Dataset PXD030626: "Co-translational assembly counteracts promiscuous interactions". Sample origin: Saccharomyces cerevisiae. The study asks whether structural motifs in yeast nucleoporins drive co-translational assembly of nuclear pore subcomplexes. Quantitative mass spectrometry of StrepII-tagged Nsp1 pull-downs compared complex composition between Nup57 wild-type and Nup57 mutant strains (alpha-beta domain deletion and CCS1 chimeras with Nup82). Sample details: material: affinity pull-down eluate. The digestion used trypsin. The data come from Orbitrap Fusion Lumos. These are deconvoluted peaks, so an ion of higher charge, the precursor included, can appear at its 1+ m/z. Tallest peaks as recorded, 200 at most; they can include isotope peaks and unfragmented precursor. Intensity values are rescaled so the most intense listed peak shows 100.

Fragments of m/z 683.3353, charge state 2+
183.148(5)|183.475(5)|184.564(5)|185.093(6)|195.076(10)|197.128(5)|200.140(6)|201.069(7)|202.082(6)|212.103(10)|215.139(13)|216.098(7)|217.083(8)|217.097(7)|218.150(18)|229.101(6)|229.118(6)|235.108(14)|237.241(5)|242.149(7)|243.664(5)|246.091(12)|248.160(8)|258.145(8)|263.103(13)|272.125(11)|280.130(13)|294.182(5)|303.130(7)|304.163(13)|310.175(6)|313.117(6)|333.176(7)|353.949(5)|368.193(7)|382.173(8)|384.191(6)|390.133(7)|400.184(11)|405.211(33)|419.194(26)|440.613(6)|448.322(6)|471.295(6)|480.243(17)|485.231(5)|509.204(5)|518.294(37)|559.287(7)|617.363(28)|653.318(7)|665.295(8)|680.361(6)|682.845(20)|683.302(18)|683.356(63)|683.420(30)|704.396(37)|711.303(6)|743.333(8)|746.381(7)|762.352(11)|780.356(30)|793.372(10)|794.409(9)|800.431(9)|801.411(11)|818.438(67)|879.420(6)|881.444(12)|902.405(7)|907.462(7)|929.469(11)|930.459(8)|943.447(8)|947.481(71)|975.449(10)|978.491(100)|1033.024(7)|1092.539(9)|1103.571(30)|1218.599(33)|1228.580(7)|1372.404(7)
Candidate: FDK[Formyl]ENSVLTER
ID confidence: 0.90
Calculated mass: 1364.6572 Da; Precursor error: -0.9 ppm; Bond coverage: 9 of 10; Order not fixed by the main ion series: E10-R11
Explained peaks: LT-H2O internal at 197.128; NS internal at 202.082; LT internal at 215.139; a_2 at 235.108; b_2 at 263.103; DK[Formyl] internal at 272.125; y_2 at 304.163; K[Formyl]EN-H2O internal at 382.173; K[Formyl]EN internal at 400.184; y_3 at 405.211; b_3 at 419.194; y_4 at 518.294; y_5 at 617.363; y_6 at 704.396; y_7-H2O at 800.431; y_7-NH3 at 801.411; y_7 at 818.438; y_8-H2O at 929.469; y_8-NH3 at 930.459; b_8-H2O at 943.447; y_8 at 947.481; y_9 at 1103.571; y_10 at 1218.599